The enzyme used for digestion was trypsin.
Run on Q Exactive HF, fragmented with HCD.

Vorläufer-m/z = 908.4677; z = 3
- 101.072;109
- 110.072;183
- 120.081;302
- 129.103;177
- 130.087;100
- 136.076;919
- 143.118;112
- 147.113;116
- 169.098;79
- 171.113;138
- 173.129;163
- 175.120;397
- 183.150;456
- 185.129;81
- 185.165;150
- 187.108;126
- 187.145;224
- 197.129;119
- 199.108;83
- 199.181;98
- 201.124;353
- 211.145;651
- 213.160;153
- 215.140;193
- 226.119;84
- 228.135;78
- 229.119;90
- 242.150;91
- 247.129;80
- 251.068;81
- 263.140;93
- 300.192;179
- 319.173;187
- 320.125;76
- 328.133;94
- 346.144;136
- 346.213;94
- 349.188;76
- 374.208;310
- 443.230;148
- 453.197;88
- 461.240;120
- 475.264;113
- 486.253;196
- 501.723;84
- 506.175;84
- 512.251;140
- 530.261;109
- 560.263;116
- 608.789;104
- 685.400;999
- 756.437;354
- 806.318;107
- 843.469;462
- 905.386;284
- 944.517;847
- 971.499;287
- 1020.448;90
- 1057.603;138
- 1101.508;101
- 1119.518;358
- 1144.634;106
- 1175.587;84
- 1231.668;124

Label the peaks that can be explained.
175.120: y1+ +R; 319.173: y3+ +GS; 475.264: y5+ +GV; 685.400: y7+ +PL; 756.437: y8+ +A; 843.469: y9+ +S; 944.517: y10+ +T; 1057.603: y11+ +I; 1144.634: y12+ +S; 1231.668: y13+ +S; 215.140: b2+ +TL; 1020.448: b9+; 1119.518: b10+ +V; 197.129: b2-H2O+; 1101.508: b10-H2O+; 187.145: a2+; 143.118: LG-CO internal; 169.098: AP internal; 171.113: LG internal; 173.129: SI-CO internal; 183.150: LP-CO internal; 187.108: SV internal; 199.108: PT internal; 201.124: SI internal; 211.145: LP internal; 328.133: PTM(ox)-H2O internal; 346.144: PTM(ox) internal; 374.208: PLY internal; 461.240: PLYS internal; 506.175: PTM(ox)C(cam) internal; 136.076: imm Y

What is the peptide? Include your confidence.
1. TLPTM(ox)C(cam)SVNVPLYSSITSAPLGVGSR - almost certain